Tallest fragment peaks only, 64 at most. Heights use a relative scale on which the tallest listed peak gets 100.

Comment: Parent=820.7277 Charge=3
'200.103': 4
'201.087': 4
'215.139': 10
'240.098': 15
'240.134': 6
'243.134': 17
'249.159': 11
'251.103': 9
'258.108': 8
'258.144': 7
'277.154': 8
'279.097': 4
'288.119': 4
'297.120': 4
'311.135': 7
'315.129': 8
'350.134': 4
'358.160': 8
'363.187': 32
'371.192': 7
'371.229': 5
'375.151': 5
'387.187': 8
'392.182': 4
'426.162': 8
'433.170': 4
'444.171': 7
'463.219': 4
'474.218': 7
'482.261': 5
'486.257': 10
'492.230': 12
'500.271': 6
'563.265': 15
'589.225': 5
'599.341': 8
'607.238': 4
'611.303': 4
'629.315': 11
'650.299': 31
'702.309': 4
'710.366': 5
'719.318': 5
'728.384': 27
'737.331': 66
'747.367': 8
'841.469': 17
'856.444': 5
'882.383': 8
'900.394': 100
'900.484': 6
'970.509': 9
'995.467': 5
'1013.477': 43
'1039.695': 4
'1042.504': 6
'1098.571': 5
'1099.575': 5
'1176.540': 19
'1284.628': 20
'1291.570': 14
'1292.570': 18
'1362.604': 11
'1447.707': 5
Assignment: LEKEEVLEQADYLYSSAESEK
Match confidence: 0.99
Modified residues: none; Mass error: +0.9 ppm; Share of listed intensity explained: 90%; Backbone bonds with an ion: 17 of 20; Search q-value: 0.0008
Assigned peaks:
363.19	y3
492.23	y4
563.27	y5
650.30	y6
737.33	y7
900.39	y8
1013.48	y9
1176.54	y10
1291.57	y11
1362.60	y12
243.13	b2
371.23	b3
500.27	b4
629.32	b5
728.38	b6
841.47	b7
970.51	b8
1098.57	b9
1284.63	b11
1447.71	b12
258.14	y2-H2O
474.22	y4-H2O
719.32	y7-H2O
882.38	y8-H2O
995.47	y9-H2O
482.26	b4-H2O
611.30	b5-H2O
710.37	b6-H2O
215.14	a2
200.10	internal-QA
201.09	internal-AE
240.10	internal-EQ-H2O
249.16	internal-YL-CO
251.10	internal-YS
258.11	internal-EQ
277.15	internal-YL
279.10	internal-DY
288.12	internal-SAE
315.13	internal-QAD
350.13	internal-ADY
358.16	internal-EEV
371.19	internal-LEQ
375.15	internal-SSAE
387.19	internal-EKE
392.18	internal-DYL
444.17	internal-EQAD
463.22	internal-ADYL
486.26	internal-KEEV
1099.58	b9 isotope
1292.57	y11 isotope

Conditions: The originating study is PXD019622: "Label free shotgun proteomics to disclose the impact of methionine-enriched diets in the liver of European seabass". The sample comes from Dicentrarchus labrax. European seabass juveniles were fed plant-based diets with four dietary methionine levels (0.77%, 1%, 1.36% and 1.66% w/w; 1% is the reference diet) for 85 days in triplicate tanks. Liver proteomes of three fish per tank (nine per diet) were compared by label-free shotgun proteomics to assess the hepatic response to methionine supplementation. Sample details: material: liver; time: 85 days of feeding. Protein digestion was performed with trypsin. MS/MS acquired on Q Exactive.